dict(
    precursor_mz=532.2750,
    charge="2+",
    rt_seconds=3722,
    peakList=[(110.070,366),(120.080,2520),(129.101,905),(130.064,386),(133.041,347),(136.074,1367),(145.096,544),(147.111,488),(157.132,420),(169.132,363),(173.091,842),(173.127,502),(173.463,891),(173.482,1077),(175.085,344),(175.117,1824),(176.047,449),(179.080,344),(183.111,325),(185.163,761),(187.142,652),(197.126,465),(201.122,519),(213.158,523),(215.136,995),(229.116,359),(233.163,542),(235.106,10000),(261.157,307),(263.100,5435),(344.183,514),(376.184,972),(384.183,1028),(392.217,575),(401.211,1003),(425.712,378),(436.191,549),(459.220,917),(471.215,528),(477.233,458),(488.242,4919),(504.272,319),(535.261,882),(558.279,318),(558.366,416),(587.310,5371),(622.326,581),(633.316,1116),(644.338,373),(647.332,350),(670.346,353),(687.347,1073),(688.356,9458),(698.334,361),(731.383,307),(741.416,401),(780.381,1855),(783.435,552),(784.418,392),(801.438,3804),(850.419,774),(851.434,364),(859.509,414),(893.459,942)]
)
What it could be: {"DFLTVSPER": "high"}
Mods: none; Chemical formula: C47H74N12O16; Monoisotopic mass: 1062.5346 Da; Share of listed intensity explained: 70%; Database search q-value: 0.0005; From protein: Dolichyl-diphosphooligosaccharide--protein glycosyltransferase subunit DAD1 (H4Q32_004552, A0ABQ8MYM0); Location: 59-67; Precursor neutral mass: 1062.535 Da; Order not shown by the fragments: D1-F2, P7-E8
Peak assignments:
- y1, 175.117
- y3, 401.211
- y4, 488.242
- y5, 587.310
- y6, 688.356
- y7, 801.438
- b2, 263.100
- b3, 376.184
- b4, 477.233
- y3-NH3, 384.183
- y4-NH3, 471.215
- y6-H2O, 670.346
- y7-H2O, 783.435
- y7-NH3, 784.418
- y7-H2O 2+, 392.217
- b4-H2O, 459.220
- a2, 235.106
- int(TV-CO), 173.127
- int(TV-H2O), 183.111
- int(LT-CO), 187.142
- int(LT-H2O), 197.126
- int(TV), 201.122
- int(LT), 215.136
- int(FL-CO), 233.163
- int(FL), 261.157
- imm. F, 120.080

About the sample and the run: The sample originates from Labeo rohita. Sample conditions: material: intestine tissue; treatment: vehicle (PBS injection); time: 48 hours post infection. The enzyme used for digestion was trypsin. Spectra were acquired by HCD fragmentation; the instrument was Orbitrap Fusion.